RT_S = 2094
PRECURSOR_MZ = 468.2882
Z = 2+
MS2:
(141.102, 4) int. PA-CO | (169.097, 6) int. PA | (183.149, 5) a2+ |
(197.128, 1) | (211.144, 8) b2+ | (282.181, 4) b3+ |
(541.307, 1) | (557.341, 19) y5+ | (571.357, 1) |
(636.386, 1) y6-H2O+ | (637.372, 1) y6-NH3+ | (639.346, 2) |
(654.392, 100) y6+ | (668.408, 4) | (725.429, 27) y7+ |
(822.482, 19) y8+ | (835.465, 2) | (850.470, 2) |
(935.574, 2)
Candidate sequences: {"LPAPPARTL": "more likely than not", "IPAPKPKNA": "less likely"}
The fragments do not clearly separate these candidates.

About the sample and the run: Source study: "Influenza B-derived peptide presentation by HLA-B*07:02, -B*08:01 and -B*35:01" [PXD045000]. The sample was sourced from Homo sapiens. Sample details: strain: C1R.B*07:02; material: B-lymphoblastoid cells; genotype: transfected with HLA-B*07:02; treatment: uninfected; extract: HLA class I peptides immunopurified with W6/32 antibody; fraction: pool 3. Take into account that no protease digestion was applied to these peptides. Instrument = Q Exactive.